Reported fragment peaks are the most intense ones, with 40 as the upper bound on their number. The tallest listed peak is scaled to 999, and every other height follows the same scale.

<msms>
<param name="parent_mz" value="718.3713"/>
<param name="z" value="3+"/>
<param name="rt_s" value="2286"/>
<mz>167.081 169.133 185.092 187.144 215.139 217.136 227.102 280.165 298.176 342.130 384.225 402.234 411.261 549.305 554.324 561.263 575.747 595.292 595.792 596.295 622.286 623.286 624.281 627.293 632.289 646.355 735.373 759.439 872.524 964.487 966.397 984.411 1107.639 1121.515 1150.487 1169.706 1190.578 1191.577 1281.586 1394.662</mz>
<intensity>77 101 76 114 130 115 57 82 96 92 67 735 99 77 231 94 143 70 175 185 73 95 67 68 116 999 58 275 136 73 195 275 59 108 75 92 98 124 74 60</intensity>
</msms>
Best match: TSNSQHGNSAPSLLIPFPGTK
Certainty: 90%
Modifications: none
Calculated mass: 2152.0913 Da
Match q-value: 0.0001
Stretches of unproven order: T1-A10, P11-L13, P18-K21
Ions assigned: 167.08 -> internal PS-H2O | 185.09 -> internal PS | 280.17 -> internal PSL-H2O | 298.18 -> internal PSL | 384.23 -> y4-H2O+ | 402.23 -> y4+ | 411.26 -> internal PSLL | 549.31 -> y5+ | 575.75 -> b12-H2O++ | 632.29 -> b13-H2O++ | 646.36 -> y6+ | 759.44 -> y7+ | 872.52 -> y8+ | 966.40 -> b10-H2O+ | 984.41 -> b10+ | 1150.49 -> b12-H2O+ | 1281.59 -> b13+ | 1394.66 -> b14+

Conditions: The sample comes from Mus musculus. Proximity labelling study identifying proteins near mitofusin 2: biotinylated proteins from mouse B16F10 melanoma cells stably expressing TurboID-MFN2 were enriched on streptavidin beads and analysed by proteomics. Conditions of this sample: strain: B16F10; material: cells; genotype: stable expression of TurboID-MFN2; extract: streptavidin pull-down of biotinylated proteins. Digestion: trypsin. Spectra were recorded on Q Exactive using HCD fragmentation.